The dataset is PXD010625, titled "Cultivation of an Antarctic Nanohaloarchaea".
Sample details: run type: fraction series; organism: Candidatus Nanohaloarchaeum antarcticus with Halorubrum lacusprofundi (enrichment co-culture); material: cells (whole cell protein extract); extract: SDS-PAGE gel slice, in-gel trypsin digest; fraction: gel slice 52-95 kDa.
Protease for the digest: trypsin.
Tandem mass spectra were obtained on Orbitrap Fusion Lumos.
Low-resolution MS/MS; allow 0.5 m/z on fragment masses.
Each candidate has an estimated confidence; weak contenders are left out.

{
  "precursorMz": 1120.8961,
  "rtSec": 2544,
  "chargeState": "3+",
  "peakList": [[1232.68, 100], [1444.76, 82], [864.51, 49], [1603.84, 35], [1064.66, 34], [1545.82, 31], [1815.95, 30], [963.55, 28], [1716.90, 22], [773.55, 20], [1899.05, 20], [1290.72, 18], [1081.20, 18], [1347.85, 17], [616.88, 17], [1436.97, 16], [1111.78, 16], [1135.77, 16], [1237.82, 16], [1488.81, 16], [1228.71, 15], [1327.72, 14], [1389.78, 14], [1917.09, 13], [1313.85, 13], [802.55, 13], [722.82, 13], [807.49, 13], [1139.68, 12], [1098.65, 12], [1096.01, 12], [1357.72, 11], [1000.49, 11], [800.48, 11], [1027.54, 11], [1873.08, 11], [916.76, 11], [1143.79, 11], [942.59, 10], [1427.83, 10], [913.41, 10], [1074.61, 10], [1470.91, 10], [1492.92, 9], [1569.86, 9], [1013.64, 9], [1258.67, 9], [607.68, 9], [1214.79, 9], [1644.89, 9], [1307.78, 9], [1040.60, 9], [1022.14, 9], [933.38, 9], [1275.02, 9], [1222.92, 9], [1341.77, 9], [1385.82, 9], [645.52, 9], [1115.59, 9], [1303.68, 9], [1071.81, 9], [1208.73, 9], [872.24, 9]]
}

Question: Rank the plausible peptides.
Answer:
1) VFELSDLIYDHGVDIVTPDPATVGGLTETMR 0.99

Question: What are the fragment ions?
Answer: 807.49 y7, 864.51 y8, 963.55 y9, 1064.66 y10, 1135.77 y11, 1232.68 y12, 616.88 y12(2+), 1347.85 y13, 1444.76 y14, 1545.82 y15, 773.55 y15(2+), 1644.89 y16, 1873.08 y18, 1222.92 y23(2+), 1436.97 y27(2+), 1389.78 b12, 1488.81 b13, 1603.84 b14, 802.55 b14(2+), 1716.90 b15, 1815.95 b16, 1917.09 b17, 1074.61 y21-H2O(2+), 1899.05 b17-H2O, 722.82 y21(3+) or y14(2+), 1427.83 y27-H2O(2+) or y14-NH3

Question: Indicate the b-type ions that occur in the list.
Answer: b12, b13, b14, b15, b16 and b17.

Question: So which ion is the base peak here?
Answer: m/z 1232.68 corresponds to y12, i.e. the last 12 residues (PATVGGLTETMR), charge 1+.

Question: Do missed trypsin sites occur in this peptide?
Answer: Count: 0.